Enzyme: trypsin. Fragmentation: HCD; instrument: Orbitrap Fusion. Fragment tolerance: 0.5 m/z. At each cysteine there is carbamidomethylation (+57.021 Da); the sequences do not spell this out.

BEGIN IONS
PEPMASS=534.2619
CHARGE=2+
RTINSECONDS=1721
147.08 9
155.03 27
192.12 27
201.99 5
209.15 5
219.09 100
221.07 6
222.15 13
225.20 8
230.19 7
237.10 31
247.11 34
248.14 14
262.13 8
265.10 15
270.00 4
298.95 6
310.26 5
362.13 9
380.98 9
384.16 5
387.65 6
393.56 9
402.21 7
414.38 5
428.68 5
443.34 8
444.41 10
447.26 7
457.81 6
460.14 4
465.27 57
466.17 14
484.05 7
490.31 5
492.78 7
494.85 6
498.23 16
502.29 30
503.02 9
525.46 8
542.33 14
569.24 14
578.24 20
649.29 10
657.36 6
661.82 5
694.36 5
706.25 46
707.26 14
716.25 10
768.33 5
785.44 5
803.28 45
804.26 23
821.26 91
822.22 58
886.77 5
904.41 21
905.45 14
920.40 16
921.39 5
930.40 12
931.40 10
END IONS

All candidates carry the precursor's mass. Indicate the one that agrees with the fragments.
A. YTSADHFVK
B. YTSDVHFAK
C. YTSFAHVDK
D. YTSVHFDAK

C fits best.

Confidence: 99%
Fragment assignments: 147.08 = y1, 237.10 = a2, 247.11 = b2-18, 262.13 = y2, 265.10 = b2, 402.21 = y7^2, 498.23 = y4, 569.24 = y5, 716.25 = y6, 785.44 = y7-18, 803.28 = y7, 804.26 = y7+i, 904.41 = y8, 905.45 = y8+i, 921.39 = b8